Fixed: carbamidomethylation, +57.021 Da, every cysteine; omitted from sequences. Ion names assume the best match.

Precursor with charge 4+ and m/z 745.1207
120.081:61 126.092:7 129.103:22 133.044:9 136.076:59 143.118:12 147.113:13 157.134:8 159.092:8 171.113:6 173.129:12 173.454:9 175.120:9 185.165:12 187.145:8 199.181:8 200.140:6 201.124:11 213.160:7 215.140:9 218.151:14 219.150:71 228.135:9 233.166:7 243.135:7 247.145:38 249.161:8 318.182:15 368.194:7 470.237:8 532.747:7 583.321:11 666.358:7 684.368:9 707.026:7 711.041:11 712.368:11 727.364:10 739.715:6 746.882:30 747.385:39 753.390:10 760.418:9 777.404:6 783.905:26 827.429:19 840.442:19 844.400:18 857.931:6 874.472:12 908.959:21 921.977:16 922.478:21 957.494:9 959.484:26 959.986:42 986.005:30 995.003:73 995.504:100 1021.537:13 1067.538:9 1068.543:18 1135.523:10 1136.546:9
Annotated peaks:
y1 +K: 147.11
y2 +A: 218.15
y13²⁺: 727.36
y14²⁺ +L: 783.91
y15²⁺ +I: 840.44
y16²⁺ +Y: 921.98
y17²⁺ +A: 957.49
y18²⁺ +G: 986.01
y19²⁺ +Y: 1067.54
b4: 470.24
b5 +I: 583.32
b6 +T: 684.37
b7 +C: 844.40
b9²⁺ +YG: 532.75
b10 +A: 1135.52
y1-H2O: 129.10
y2-H2O: 200.14
y2-NH3: 201.12
b6-H2O: 666.36
Imm-F: 120.08
Imm-C(cam): 133.04
Imm-Y: 136.08
y16²⁺+i: 922.48
Candidate: RTPDITCYGAYILNEETGKTDTFLAK
Conf.: very likely
Modified residues: only the fixed ones | Formula: C131H205N33O44S | Error: -0.1 ppm | Intensity explained: 35% | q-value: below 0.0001 | Observed mass: 2976.454 Da | Residues the ladder does not order: R1-D4, N14-L24

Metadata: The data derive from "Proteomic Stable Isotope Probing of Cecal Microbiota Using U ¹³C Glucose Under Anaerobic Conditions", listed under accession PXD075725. Experimental condition: organism: mouse cecal microbiota; treatment: 100% U-13C glucose labelling; medium: deoxygenated M9 medium with 0.3 g/L sodium thioglycolate; setting: anaerobic incubation. Protease: trypsin. Run on Orbitrap Fusion Lumos, fragmented with HCD.